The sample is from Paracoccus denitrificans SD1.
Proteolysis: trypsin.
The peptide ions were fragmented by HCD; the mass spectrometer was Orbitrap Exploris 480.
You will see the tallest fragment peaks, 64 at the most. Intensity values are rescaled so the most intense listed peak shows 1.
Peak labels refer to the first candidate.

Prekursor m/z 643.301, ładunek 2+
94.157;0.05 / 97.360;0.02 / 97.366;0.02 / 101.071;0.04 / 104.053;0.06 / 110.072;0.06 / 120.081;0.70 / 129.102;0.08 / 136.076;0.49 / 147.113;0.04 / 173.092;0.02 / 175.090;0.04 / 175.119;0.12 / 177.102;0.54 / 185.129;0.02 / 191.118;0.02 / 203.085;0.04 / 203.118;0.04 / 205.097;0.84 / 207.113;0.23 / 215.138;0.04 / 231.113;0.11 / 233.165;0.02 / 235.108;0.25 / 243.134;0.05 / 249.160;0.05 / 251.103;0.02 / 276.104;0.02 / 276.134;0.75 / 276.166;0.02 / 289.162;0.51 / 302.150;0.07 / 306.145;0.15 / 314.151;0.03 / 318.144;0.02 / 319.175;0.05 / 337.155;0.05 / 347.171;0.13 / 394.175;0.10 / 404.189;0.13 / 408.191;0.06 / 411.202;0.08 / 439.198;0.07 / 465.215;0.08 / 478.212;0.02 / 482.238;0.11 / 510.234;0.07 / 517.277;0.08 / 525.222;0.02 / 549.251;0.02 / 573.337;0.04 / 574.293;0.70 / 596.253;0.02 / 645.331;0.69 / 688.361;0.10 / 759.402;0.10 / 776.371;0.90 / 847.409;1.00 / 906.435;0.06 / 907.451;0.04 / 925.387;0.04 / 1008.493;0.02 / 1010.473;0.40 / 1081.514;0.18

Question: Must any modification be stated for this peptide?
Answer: None.

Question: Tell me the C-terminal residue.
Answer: That is arginine (R).

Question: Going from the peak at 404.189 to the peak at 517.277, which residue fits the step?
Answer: The gap is 113.088, which matches leucine or isoleucine (L/I), residue mass 113.084.

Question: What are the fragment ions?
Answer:
immonium M: 104.05
immonium F: 120.08
immonium Y: 136.08
int. AM-CO: 175.09
y_1+: 175.12
a_2+: 177.10
int. AM: 203.09
b_2+: 205.10
int. AY-CO: 207.11
int. AY: 235.11
b_3+: 276.13
y_3+: 289.16
int. AYA: 306.15
y_4+: 404.19
a_4+: 411.20
b_4+: 439.20
a_5+: 482.24
b_5+: 510.23
y_5+: 517.28
y_6+: 574.29
y_7+: 645.33
y_8+: 776.37
y_9+: 847.41
y_10+: 1010.47
y_11+: 1081.51

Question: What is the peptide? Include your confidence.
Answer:
1. GFAYAMAGLDGGR (99%)

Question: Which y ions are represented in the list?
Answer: y1, y3, y4, y5, y6, y7, y8, y9, y10 and y11.